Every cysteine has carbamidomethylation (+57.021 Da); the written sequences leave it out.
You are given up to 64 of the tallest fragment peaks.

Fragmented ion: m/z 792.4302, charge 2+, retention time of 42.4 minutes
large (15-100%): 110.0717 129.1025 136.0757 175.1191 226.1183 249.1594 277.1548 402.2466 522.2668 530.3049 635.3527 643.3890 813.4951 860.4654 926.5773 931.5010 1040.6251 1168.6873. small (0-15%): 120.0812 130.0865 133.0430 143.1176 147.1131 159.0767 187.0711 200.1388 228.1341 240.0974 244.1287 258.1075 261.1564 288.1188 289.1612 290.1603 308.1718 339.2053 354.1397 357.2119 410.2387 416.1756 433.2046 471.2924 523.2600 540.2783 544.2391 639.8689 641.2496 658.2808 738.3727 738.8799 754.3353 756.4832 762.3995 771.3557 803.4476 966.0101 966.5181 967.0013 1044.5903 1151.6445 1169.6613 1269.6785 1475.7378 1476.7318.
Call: LSNPQIAGPAIPYSR
Estimated confidence: 0.99
Monoisotopic mass: 1582.8467 Da | Matched intensity: 25% | Cleavages seen: 7 of 14 | Measured neutral mass: 1582.846 Da | Order not shown by the fragments: L1-Q5, P9-A10, P12-S14
Marked peaks:
m/z 136.0757: Imm-Y
m/z 175.1191: y1
m/z 226.1183: int(AGP)
m/z 339.2053: int(PQI)
m/z 410.2387: int(PQIA)
m/z 522.2668: y4
m/z 540.2783: b5
m/z 635.3527: y5
m/z 803.4476: y7
m/z 860.4654: y8
m/z 931.5010: y9
m/z 1044.5903: y10
Probable co-eluting peptide: TGEQQNIGLIQLNR (2+), giving b2 159.0767, b3 288.1188, y2 289.1612, y3 402.2466, b4 416.1756, y4 530.3049, b5 544.2391, y5 643.3890, b6 658.2808, y7 813.4951, y8 926.5773, y9 1040.6251, y10 1168.6873

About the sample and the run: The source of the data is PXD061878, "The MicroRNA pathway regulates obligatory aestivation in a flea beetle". Sample origin: Psylliodes chrysocephalus. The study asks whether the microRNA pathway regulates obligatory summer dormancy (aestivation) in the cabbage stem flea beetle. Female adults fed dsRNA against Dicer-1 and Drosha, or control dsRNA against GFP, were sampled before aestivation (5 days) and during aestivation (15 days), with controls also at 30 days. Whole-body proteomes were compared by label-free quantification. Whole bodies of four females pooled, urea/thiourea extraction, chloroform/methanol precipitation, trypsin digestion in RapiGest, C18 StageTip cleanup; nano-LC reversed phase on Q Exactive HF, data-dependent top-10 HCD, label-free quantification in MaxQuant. Recorded for this sample: material: whole body, adult females (pool of 4). Peptides were generated by digestion with trypsin. Ions fragmented via HCD.